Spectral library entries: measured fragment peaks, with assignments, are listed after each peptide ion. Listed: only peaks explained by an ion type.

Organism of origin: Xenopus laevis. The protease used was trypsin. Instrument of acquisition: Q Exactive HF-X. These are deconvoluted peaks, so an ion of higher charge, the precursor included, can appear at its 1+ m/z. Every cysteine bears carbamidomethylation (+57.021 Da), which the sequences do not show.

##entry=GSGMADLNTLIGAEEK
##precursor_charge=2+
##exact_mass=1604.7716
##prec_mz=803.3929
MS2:
102.055 / 0.130 (imm(E))
104.053 / 0.135 (imm(M))
129.102 / 0.956 (y(1)-H2O)
147.113 / 0.283 (y(1))
184.071 / 0.327 (b(3)-H2O)
202.082 / 0.304 (b(3))
258.145 / 0.231 (y(2)-H2O)
276.154 / 0.154 (y(2))
329.181 / 0.198 (internal-LNT)
405.199 / 0.088 (y(3))
501.177 / 0.125 (b(6)-H2O)
533.257 / 1.000 (y(5))
646.341 / 0.542 (y(6))
860.468 / 0.282 (y(8))
974.516 / 0.250 (y(9))
1087.597 / 0.279 (y(10))
1202.626 / 0.372 (y(11))
1273.661 / 0.433 (y(12))
How sure: almost certain